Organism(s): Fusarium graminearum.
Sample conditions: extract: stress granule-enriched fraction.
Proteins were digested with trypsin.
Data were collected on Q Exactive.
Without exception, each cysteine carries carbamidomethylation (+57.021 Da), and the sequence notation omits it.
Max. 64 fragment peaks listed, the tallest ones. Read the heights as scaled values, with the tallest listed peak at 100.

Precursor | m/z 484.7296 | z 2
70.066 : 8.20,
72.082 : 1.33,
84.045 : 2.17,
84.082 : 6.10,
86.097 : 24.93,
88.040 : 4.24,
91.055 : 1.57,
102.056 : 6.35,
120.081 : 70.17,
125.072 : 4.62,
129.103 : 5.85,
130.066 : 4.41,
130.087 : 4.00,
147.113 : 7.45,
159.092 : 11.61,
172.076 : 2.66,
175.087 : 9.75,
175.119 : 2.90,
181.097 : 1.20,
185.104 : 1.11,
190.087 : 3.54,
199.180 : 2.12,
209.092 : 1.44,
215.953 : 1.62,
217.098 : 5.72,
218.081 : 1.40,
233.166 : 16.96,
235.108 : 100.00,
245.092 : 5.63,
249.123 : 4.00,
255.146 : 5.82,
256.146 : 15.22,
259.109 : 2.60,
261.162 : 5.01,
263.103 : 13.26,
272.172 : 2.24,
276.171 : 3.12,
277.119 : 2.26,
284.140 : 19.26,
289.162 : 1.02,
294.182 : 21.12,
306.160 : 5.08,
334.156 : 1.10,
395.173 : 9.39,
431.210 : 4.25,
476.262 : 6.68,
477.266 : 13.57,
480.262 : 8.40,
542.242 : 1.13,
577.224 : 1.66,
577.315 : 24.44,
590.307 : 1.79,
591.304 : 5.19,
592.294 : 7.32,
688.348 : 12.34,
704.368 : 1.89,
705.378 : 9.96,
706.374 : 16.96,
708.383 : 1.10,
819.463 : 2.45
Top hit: DFEPWFK, 98%
Formula: C49H61N9O12 | Calculated monoisotopic mass: 967.4440 Da | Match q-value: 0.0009 | Protein: NAD dependent epimerase/dehydratase (FUG_LOCUS170334, A0A4E9E6S6) | Neutral mass: 967.445 Da | Order not shown by the fragments: D1-F2
Peak labels:
ion	m/z
P immonium	70.07
E-18 immonium	84.05
K-17 immonium	84.08
a1	88.04
E immonium	102.06
F immonium	120.08
y1-18	129.10
y1-17	130.09
y1	147.11
W immonium	159.09
a2	235.11
b2-18	245.09
internal FE-28	249.12
internal PW-28	256.15
internal FE-18	259.11
b2	263.10
y2-18	276.17
internal FE	277.12
internal PW	284.14
y4(2+)	289.16
y2	294.18
internal WF-28	306.16
internal WF	334.16
internal PWF	431.21
y3	480.26
y4	577.32
y5-18	688.35